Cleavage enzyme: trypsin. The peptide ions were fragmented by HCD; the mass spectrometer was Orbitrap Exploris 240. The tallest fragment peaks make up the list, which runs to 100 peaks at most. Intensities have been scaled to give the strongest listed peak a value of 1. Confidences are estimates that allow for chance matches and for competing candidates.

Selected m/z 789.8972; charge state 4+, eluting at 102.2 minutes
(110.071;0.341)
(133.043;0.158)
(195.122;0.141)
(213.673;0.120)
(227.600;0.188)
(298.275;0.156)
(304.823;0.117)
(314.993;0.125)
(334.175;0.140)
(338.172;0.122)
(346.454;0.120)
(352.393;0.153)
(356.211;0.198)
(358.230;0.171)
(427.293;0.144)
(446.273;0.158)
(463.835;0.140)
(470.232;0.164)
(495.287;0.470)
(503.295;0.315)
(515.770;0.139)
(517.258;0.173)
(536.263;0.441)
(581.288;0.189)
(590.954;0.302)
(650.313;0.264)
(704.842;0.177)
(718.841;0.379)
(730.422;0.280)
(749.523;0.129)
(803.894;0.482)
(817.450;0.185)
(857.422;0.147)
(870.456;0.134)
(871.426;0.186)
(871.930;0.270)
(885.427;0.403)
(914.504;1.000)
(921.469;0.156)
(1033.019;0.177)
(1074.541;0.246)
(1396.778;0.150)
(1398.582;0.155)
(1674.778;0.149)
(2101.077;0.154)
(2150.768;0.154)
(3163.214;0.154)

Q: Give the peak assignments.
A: y_4 at 446.273, y_5 at 503.295, y_7 at 730.422, y_8 at 817.450, y_9 at 914.504, y_10 at 1074.541, b_2 at 358.230, b_3 at 495.287, b_6 at 870.456, b_9²⁺ at 650.313, b_10²⁺ at 718.841, b_11³⁺ at 517.258, b_12²⁺ at 803.894, b_12³⁺ at 536.263, b_13²⁺ at 885.427, b_16-H2O²⁺ at 1033.019, int(LGY) at 334.175, immonium H at 110.071, immonium C(cam) at 133.043

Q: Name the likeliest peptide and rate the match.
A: (tmt)-AGHPFMWNEHLGYVLTC(cam)PSNLGTGLR (very high)